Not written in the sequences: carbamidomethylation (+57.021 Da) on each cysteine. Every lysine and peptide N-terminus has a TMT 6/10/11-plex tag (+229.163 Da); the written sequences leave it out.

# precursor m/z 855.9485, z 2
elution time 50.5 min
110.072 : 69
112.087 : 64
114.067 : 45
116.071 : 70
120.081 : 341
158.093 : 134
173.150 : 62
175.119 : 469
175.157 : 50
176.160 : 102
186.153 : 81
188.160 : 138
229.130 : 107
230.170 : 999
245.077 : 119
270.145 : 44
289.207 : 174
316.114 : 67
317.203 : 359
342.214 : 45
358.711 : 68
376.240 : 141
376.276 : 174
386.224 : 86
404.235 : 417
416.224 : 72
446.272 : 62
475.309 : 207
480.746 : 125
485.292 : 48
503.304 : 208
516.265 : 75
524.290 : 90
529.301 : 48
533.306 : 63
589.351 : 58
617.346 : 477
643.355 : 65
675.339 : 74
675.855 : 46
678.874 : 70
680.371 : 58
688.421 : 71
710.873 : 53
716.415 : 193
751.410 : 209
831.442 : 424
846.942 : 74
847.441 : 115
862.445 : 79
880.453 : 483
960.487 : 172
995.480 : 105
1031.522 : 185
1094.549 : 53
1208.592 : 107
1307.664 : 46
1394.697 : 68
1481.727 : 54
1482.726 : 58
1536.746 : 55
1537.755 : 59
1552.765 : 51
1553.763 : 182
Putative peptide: SSVNVDEAFSSLAR
Est. probability: 0.99
PTMs: only the fixed ones; Formula: C70[13C]4H120N19[15N]O26; Mass error: +2.2 ppm; Matched intensity: 77%; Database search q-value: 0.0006; From protein: Ras-related protein Rab-13 (Rab13, Q9DD03); Protein positions: 154-167; Measured neutral mass: 1709.882 Da; Stretches of unproven order: S11-A13
Labelled peaks:
ion	m/z
imm(R-NH3)	112.087
imm(F)	120.081
y1-NH3	158.093
y1	175.119
y2-NH3	229.130
intact tag	230.170
int DE	245.077
a1	289.207
int DEA	316.114
b1	317.203
y3-NH3	342.214
a2	376.240
b2-H2O	386.224
b2	404.235
y4	446.272
a3	475.309
b3-H2O	485.292
b3	503.304
y5	533.306
a4	589.351
b4	617.346
y6	680.371
a5	688.421
b5	716.415
y7	751.410
b6	831.442
p-H2O++	846.942
p-NH3++	847.441
y8-H2O	862.445
y8	880.453
b7	960.487
y9	995.480
b8	1031.522
y10	1094.549
y11	1208.592
y12	1307.664
y13	1394.697

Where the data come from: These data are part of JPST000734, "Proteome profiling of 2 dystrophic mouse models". The sample is from Mus musculus. Enzymatic digestion was performed using trypsin. MS/MS on Q Exactive, fragmentation by HCD.